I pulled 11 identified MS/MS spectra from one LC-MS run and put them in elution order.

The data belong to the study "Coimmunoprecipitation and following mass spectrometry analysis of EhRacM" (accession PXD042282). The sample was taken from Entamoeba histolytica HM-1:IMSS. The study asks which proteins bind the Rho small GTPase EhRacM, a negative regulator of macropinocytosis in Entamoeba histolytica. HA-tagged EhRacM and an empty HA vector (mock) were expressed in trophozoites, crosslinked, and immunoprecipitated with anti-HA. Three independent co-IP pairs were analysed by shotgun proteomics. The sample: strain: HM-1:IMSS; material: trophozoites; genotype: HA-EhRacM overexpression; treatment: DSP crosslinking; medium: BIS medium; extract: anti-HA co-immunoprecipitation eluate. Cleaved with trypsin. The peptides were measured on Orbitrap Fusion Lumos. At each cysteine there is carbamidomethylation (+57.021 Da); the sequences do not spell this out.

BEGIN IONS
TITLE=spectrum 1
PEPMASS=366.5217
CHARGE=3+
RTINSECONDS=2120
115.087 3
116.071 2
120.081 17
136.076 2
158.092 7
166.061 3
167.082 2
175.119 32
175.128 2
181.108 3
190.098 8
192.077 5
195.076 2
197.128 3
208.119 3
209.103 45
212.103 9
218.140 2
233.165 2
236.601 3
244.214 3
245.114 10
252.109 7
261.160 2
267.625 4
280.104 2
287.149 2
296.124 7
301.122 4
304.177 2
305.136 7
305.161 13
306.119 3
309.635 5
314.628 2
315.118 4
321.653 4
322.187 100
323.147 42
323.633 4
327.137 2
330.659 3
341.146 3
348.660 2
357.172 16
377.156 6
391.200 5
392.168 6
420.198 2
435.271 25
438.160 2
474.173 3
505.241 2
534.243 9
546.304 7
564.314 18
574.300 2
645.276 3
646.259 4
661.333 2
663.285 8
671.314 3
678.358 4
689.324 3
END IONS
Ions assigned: {"y1": 175.12, "y2": 322.19, "y3": 435.27, "y3^2+": 218.14, "y4": 564.31, "y5": 678.36, "b2": 209.10, "b3": 323.15, "b4": 420.20, "b5": 534.24, "b5^2+": 267.63, "b6": 663.29, "y1-NH3": 158.09, "y2-H2O": 304.18, "y2-NH3": 305.16, "y4-H2O": 546.30, "y5-NH3": 661.33, "y8-NH3^2+": 505.24, "b3-H2O": 305.14, "b3-NH3": 306.12, "b6-H2O": 645.28, "b6-NH3": 646.26, "b6-NH3^2+": 323.63, "a2": 181.11, "int NP": 212.10, "int IF-CO": 233.17, "int HN": 252.11, "int IF": 261.16, "int PNE": 341.15, "imm(F)": 120.08}
Peptide matches: {"AHNPNEIFR": "almost certain, 99%"}
Precursor mass error: +1.7 ppm | Explained intensity: 74% | Taxon: Entamoeba histolytica | Precursor neutral mass: 1096.543 Da | Order taken from the database: A1-H2

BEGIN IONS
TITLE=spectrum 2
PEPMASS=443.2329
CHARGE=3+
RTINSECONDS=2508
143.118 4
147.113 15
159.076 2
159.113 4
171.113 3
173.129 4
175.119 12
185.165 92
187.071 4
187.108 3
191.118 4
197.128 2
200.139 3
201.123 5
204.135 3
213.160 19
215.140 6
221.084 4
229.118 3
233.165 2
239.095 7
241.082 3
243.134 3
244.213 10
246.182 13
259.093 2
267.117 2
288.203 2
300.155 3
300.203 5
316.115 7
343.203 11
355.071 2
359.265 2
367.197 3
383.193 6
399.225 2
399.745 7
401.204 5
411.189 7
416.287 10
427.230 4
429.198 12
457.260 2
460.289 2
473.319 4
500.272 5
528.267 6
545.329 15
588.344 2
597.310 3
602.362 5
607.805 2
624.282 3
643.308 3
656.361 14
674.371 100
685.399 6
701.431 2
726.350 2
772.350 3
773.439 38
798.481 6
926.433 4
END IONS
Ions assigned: {"y1": 175.12, "y4": 473.32, "y5": 602.36, "y6": 701.43, "y7": 798.48, "y7^2+": 399.75, "y8^2+": 457.26, "y11^2+": 607.81, "b2": 171.11, "b3": 300.16, "y3-NH3^2+": 200.14, "a2": 143.12}
Peptide matches: {"IGEDDPVEGLKR": "highly likely, 90%"}
Precursor mass error: -0.8 ppm | Explained intensity: 10% | Precursor neutral mass: 1326.677 Da | Order taken from the database: G9-K11

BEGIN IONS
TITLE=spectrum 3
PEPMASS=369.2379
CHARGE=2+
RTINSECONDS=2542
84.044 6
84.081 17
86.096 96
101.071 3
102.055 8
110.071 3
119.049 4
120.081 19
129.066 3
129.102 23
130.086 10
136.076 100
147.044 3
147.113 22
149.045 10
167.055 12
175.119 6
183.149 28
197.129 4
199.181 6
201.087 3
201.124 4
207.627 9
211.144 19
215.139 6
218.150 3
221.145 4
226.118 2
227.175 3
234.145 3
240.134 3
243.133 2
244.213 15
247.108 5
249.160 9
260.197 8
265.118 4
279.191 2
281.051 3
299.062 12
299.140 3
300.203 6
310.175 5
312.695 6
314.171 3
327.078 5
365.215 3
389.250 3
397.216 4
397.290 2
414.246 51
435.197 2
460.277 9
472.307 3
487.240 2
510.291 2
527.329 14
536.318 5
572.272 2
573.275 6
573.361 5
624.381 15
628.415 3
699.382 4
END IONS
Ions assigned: {"y1": 175.12, "y4": 414.25, "y4^2+": 207.63, "y5": 527.33, "y6": 624.38, "y6^2+": 312.70, "b2": 211.14, "y4-NH3": 397.22, "a2": 183.15, "int PAA": 240.13, "imm(L/I)": 86.10}
Peptide matches: {"LPLPAAR": "highly likely, 95%"}
Precursor mass error: +2.3 ppm | Explained intensity: 38% | Taxon: Entamoeba histolytica | Precursor neutral mass: 736.461 Da | Order taken from the database: P4-A6

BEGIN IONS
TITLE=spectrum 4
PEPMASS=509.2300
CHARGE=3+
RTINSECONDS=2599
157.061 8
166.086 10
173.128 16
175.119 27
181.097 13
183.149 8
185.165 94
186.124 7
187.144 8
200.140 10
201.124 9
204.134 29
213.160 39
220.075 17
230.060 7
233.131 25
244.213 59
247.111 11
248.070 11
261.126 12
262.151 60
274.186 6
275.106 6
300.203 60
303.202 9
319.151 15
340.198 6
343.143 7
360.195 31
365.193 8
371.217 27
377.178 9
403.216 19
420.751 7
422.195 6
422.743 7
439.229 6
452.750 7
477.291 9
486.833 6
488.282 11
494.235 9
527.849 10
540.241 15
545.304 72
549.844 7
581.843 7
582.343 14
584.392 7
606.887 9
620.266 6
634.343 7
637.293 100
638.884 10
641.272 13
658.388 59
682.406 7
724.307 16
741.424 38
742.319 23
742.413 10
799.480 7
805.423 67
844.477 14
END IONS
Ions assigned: {"y1": 175.12, "y2": 262.15, "y3": 377.18, "y4": 540.24, "y5": 637.29, "y5^2+": 319.15, "b3": 365.19, "b4": 494.24, "b5": 641.27, "b6": 742.32, "y5-NH3": 620.27, "b6-H2O": 724.31, "a2": 200.14}
Peptide matches: {"NLHEM(ox)TFPYDSR": "almost certain, 99%"}
Precursor mass error: +0.9 ppm | Explained intensity: 25% | Taxon: Entamoeba histolytica | Precursor neutral mass: 1524.668 Da | Order taken from the database: N1-H3
Likely interfering peptide: LVM(ox)LGGGAVGK [z=2] - y2 204.13, b2 213.16, y3 303.20, b3 360.20, y6 488.28, y7 545.30, y8 658.39, y9 805.42

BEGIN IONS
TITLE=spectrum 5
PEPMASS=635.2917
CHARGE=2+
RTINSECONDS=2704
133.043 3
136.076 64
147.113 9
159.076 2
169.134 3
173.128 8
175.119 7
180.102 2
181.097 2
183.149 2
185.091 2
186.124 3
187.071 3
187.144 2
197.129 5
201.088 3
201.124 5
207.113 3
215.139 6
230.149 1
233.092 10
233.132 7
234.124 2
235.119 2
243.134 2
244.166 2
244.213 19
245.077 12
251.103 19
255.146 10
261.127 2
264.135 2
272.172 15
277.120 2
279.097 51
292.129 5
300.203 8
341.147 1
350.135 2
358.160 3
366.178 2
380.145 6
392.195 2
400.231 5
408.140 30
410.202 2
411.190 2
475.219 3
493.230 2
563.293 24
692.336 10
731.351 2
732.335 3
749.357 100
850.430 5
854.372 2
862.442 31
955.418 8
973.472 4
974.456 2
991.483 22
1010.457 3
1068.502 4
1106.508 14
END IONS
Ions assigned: {"y1": 175.12, "y2": 272.17, "y3": 400.23, "y4": 563.29, "y5": 692.34, "y6": 749.36, "y7": 862.44, "y8": 991.48, "y9": 1106.51, "b2": 279.10, "b3": 408.14, "y2-NH3": 255.15, "y6-H2O": 731.35, "y6-NH3": 732.34, "y6-H2O^2+": 366.18, "y8-H2O": 973.47, "y8-NH3": 974.46, "a2": 251.10, "a3": 380.15, "int GE-CO": 159.08, "int GE": 187.07, "int EI-CO": 215.14, "int EI": 243.13, "int DE": 245.08, "int YQ-CO": 264.14, "int YQ": 292.13, "int GEY": 350.14, "int DEI": 358.16, "imm(Y)": 136.08}
Peptide matches: {"YDEIGEYQPR": "almost certain, 99%"}
Precursor mass error: +1.2 ppm | Explained intensity: 77% | Taxon: Entamoeba histolytica | Precursor neutral mass: 1268.569 Da | Order taken from the database: none

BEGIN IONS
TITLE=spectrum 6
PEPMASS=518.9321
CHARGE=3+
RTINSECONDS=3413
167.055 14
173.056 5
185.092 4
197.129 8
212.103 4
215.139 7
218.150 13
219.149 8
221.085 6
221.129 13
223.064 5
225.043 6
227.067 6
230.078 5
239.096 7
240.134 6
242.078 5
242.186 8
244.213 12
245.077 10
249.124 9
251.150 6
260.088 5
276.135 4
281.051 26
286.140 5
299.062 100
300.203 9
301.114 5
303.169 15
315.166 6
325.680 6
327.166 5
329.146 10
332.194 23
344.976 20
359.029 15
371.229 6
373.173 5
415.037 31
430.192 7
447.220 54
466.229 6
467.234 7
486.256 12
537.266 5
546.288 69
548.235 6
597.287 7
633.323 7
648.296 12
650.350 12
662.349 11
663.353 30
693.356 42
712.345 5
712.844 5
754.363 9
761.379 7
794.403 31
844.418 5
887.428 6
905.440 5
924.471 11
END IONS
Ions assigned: {"y2": 218.15, "y3": 332.19, "y4": 447.22, "y5": 546.29, "y6": 693.36, "y7": 794.40, "b2": 242.19, "b3": 371.23, "b4": 486.26, "b5": 633.32, "b6": 761.38, "y3-NH3": 315.17, "y4-NH3": 430.19, "y8-NH3": 905.44, "y11-H2O^2+": 648.30, "y12-H2O^2+": 712.35, "y12-NH3^2+": 712.84, "b7-H2O": 844.42, "int DNA": 301.11, "int VDN": 329.15}
Peptide matches: {"IKEDFQTFVDNAK": "almost certain, 99%"}
Precursor mass error: +1.2 ppm | Explained intensity: 40% | Taxon: Entamoeba histolytica | Precursor neutral mass: 1553.774 Da | Order taken from the database: I1-K2, A12-K13
Likely interfering peptide: GDSLPVFGDK [z=2] - b2 173.06, b3 260.09, b4 373.17, y4 466.23, y6 662.35

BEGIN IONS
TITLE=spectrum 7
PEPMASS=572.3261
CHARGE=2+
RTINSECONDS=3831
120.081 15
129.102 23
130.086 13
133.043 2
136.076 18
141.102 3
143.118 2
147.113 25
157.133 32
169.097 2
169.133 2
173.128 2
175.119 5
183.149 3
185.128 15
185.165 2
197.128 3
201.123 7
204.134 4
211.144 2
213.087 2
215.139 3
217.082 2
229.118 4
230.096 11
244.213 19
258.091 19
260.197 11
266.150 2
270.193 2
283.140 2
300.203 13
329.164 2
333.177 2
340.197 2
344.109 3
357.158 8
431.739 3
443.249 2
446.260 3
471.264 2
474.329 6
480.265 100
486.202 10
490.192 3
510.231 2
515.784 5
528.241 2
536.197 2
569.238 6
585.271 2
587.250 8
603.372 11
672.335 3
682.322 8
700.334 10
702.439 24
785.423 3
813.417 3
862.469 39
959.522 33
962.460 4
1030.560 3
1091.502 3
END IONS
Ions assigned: {"y1": 147.11, "y2": 260.20, "y4": 474.33, "y5": 603.37, "y6": 702.44, "y7": 862.47, "y7^2+": 431.74, "y8": 959.52, "y8^2+": 480.27, "y9": 1030.56, "y9^2+": 515.78, "b2": 185.13, "y1-H2O": 129.10, "y1-NH3": 130.09, "y8-H2O^2+": 471.26, "a2": 157.13, "int AP-CO": 141.10, "int AP": 169.10, "int TL-H2O": 197.13, "int VE-CO": 201.12, "int TL": 215.14, "int VE": 229.12, "int PC-CO": 230.10, "int PC": 258.09, "int PCV": 357.16, "int VETL": 443.25, "int PCVE": 486.20, "int PCVET": 587.25, "int PCVETL": 700.33, "imm(C(cam))": 133.04}
Peptide matches: {"IAPCVETLLK": "almost certain, 99%"}
Precursor mass error: +0.6 ppm | Explained intensity: 74% | Taxon: Entamoeba histolytica | Precursor neutral mass: 1142.638 Da | Order taken from the database: T7-L8

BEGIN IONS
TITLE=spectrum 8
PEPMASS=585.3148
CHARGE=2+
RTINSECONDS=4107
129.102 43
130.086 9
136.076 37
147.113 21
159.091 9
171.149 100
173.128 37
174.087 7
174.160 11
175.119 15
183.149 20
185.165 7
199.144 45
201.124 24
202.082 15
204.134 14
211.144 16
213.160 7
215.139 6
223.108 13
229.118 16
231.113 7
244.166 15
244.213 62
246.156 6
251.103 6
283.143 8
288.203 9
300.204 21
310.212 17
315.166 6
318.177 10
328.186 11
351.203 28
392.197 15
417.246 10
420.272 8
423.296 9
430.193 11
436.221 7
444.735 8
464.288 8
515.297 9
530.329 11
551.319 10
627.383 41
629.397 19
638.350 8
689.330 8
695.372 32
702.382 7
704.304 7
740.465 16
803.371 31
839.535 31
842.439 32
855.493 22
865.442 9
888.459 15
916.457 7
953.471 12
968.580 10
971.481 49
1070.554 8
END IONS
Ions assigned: {"y1": 147.11, "y2": 204.13, "y3": 351.20, "y4": 464.29, "y5": 551.32, "y6": 638.35, "y7": 695.37, "y8": 842.44, "y9": 971.48, "y10": 1070.55, "b2": 199.14, "b3": 328.19, "y1-H2O": 129.10, "y1-NH3": 130.09, "y9-H2O": 953.47, "a2": 171.15}
Peptide matches: {"VVEFGSSLFGK": "almost certain, 99%"}
Precursor mass error: +1.9 ppm | Explained intensity: 37% | Taxon: Entamoeba histolytica | Precursor neutral mass: 1168.615 Da | Order taken from the database: none

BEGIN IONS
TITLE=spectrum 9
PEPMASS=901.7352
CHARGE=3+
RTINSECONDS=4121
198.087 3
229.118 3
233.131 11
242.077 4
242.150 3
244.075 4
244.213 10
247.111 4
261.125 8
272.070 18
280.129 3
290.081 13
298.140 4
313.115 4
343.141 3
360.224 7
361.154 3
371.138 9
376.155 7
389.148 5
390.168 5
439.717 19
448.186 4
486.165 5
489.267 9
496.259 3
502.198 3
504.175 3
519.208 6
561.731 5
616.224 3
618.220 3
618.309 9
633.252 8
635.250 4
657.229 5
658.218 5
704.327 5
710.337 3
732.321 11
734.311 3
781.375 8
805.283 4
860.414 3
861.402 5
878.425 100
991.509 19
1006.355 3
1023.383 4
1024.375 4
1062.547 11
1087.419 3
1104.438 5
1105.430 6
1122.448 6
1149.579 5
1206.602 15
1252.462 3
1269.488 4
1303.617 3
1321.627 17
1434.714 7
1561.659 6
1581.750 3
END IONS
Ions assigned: {"y3": 360.22, "y4": 489.27, "y5": 618.31, "y6": 781.38, "y7": 878.43, "y7^2+": 439.72, "y8": 991.51, "y8^2+": 496.26, "y9": 1062.55, "y10": 1149.58, "y11": 1206.60, "y12": 1321.63, "y13": 1434.71, "y14": 1581.75, "b2": 290.08, "b3": 389.15, "b4": 504.18, "b5": 618.22, "b9": 1023.38, "b10": 1122.45, "b11": 1269.49, "y7-H2O": 860.41, "y7-NH3": 861.40, "y12-H2O": 1303.62, "b2-H2O": 272.07, "b3-H2O": 371.14, "b4-H2O": 486.17, "b6-H2O": 657.23, "b6-NH3": 658.22, "b7-NH3": 805.28, "b9-NH3": 1006.36, "b10-H2O": 1104.44, "b10-NH3": 1105.43, "b11-NH3": 1252.46, "a3": 361.15, "int ID": 229.12, "int M(ox)I-CO": 233.13, "int VM(ox)": 247.11, "int M(ox)I": 261.13, "int M(ox)ID": 376.16, "int PYE": 390.17, "int SNVM(ox)": 448.19, "int PYEE": 519.21, "int PYEEN": 633.25, "int PYEENV": 732.32}
Peptide matches: {"ECVDNGFSNVM(ox)IDGSALPYEENVK": "almost certain, 99%"}
Precursor mass error: -0.1 ppm | Explained intensity: 84% | Taxon: Entamoeba histolytica | Precursor neutral mass: 2702.184 Da | Order taken from the database: E1-C2, G6-N9, N22-K24

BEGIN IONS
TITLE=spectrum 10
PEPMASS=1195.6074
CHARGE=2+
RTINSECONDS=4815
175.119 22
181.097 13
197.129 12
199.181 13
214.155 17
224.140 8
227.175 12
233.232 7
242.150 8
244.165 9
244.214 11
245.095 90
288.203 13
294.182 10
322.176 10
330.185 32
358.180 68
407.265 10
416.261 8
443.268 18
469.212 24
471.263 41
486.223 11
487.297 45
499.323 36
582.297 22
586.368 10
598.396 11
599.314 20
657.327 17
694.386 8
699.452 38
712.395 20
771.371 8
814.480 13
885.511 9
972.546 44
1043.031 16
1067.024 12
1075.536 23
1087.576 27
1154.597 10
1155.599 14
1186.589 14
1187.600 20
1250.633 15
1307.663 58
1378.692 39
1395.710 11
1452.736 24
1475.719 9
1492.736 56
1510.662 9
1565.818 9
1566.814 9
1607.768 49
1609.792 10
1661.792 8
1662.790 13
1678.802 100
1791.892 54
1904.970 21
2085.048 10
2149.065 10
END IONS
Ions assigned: {"y1": 175.12, "y2": 288.20, "y3": 416.26, "y4": 487.30, "y5": 586.37, "y6": 699.45, "y7": 814.48, "y8": 885.51, "y9": 972.55, "y10": 1087.58, "y11": 1250.63, "y12": 1307.66, "y13": 1378.69, "y14": 1492.74, "y15": 1607.77, "y16": 1678.80, "y17": 1791.89, "y18": 1904.97, "y20": 2149.07, "b2": 242.15, "b5": 599.31, "y14-NH3": 1475.72, "y16-NH3": 1661.79, "y20-CH4SO": 2085.05, "b2-H2O": 224.14, "b3-NH3": 322.18, "b4-NH3": 469.21, "b5-NH3": 582.30, "b6-H2O": 694.39, "a2": 214.16, "precursor-H2O^2+": 1186.59, "int II-CO": 199.18, "int II": 227.18, "int PM(ox)": 245.10, "int LPM(ox)": 358.18, "int LPM(ox)I": 471.26, "int PM(ox)IIAD": 657.33, "y16-NH3 isotope": 1662.79}
Peptide matches: {"QLPM(ox)IIADNAGYDSADLVAQLR": "almost certain, 99%"}
Precursor mass error: +2.3 ppm | Explained intensity: 73% | Taxon: Entamoeba histolytica | Precursor neutral mass: 2389.200 Da | Order taken from the database: Q1-L2, P3-M4

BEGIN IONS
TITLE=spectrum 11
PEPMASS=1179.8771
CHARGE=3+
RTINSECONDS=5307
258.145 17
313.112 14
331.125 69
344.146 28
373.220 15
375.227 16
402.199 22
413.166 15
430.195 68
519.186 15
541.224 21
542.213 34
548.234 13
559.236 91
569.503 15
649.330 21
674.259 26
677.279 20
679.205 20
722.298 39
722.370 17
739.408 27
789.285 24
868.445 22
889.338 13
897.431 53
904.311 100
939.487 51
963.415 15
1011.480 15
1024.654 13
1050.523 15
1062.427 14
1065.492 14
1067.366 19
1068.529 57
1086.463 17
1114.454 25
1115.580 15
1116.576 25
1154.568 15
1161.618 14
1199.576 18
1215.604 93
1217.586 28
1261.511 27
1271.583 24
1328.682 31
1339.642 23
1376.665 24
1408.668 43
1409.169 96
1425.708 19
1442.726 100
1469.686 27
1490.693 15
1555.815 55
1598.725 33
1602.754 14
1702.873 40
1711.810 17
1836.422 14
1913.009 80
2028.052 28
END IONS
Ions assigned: {"y3": 375.23, "y6": 739.41, "y7": 868.45, "y8": 939.49, "y9": 1068.53, "y10": 1215.60, "y11": 1328.68, "y12": 1442.73, "y13": 1555.82, "y14": 1702.87, "y16": 1913.01, "y17": 2028.05, "y23^2+": 1408.67, "b3": 331.13, "b4": 430.20, "b5": 559.24, "b6": 722.30, "y2-H2O": 258.15, "y6-NH3": 722.37, "y9-H2O": 1050.52, "y12-NH3": 1425.71, "y23-CH4SO^2+": 1376.67, "b3-H2O": 313.11, "b4-NH3": 413.17, "b5-H2O": 541.22, "b5-NH3": 542.21, "a4": 402.20, "int DVE": 344.15, "int PQWM(ox)D": 674.26, "int PQWM(ox)DD": 789.29, "y23^2+ isotope": 1409.17}
Peptide matches: {"NTDVEYPQWM(ox)DDDPLFINIFEAENHLVEK": "almost certain, 99%"}
Precursor mass error: +0.4 ppm | Explained intensity: 64% | Taxon: Entamoeba histolytica | Precursor neutral mass: 3536.609 Da | Order taken from the database: N1-D3, P7-D12, P14-L15, N24-L26, V27-K29